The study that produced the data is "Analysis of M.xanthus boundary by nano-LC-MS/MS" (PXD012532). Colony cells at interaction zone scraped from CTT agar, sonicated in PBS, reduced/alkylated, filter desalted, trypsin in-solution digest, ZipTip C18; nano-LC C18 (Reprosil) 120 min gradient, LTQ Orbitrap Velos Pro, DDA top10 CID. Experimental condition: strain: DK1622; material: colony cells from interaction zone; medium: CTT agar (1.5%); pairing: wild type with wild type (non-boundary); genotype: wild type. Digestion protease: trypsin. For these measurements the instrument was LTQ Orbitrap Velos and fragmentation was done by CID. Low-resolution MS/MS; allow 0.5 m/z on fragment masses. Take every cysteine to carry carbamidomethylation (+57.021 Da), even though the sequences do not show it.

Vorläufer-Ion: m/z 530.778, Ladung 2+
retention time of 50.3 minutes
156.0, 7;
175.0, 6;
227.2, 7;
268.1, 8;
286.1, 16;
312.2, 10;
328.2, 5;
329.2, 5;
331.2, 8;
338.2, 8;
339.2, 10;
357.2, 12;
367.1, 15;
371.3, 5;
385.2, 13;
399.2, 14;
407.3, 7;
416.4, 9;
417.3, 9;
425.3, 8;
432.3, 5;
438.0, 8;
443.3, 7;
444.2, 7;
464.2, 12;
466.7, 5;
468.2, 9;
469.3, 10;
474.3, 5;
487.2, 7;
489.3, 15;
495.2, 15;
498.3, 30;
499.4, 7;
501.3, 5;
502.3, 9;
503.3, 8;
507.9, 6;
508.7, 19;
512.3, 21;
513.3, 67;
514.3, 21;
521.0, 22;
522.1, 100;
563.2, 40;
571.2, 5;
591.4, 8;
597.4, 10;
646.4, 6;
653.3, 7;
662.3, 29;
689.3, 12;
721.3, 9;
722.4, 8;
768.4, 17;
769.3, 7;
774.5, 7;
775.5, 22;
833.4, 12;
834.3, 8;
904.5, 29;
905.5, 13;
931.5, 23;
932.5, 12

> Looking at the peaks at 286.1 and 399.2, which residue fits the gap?
Subtraction gives 113.1, which matches the residue mass of leucine or isoleucine (L/I) (113.1).

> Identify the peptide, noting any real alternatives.
1. ADVLVVDDSK: confident

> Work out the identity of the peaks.
b3-H2O 268.1
b3 286.1
y3-H2O 331.2
a4 371.3
b4 399.2
y8++ 438.0
y4 464.2
y9++ 495.2
b5 498.3
b5 isotope 499.4
precursor-H2O++ 522.1
y5 563.2
b6 597.4
y6 662.3
y7 775.5

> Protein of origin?
Chemotaxis protein CheY (MXAN_6965, Q1CWZ3), residues 2 to 11.

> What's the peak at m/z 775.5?
m/z 775.5 corresponds to y7, i.e. the last 7 residues (LVVDDSK), charge 1+.

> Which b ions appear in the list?
b3, b4, b5 and b6.